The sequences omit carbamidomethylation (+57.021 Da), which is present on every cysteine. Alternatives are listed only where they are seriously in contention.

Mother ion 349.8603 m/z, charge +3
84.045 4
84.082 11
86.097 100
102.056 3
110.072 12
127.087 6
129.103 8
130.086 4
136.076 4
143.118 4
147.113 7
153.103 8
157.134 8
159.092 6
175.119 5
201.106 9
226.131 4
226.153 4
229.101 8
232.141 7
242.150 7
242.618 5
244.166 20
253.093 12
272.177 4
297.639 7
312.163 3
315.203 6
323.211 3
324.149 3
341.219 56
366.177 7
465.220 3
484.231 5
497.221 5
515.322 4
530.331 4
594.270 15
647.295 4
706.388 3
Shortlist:
1. LPMLHDPPK, 95%
PTMs: none
Monoisotopic mass: 1046.5583 Da
Error: +0.7 ppm
Backbone bonds with an ion: 5 of 8
Species: Homo sapiens
Fragment annotation: immonium K-NH3 at 84.082; immonium L/I at 86.097; immonium H at 110.072; y1-H2O at 129.103; y1-NH3 at 130.086; y1 at 147.113; internal-PM-CO at 201.106; y2-H2O at 226.153; internal-PM at 229.101; y2 at 244.166; internal-HD at 253.093; y8 3+ at 312.163; y3-H2O at 323.211; y3 at 341.219; internal-LHD at 366.177; internal-MLHD at 497.221; internal-PMLHD at 594.270; y6 at 706.388

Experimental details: Sampled organism(s): Homo sapiens. Enzymatic digestion was performed using trypsin. Fragmentation = HCD.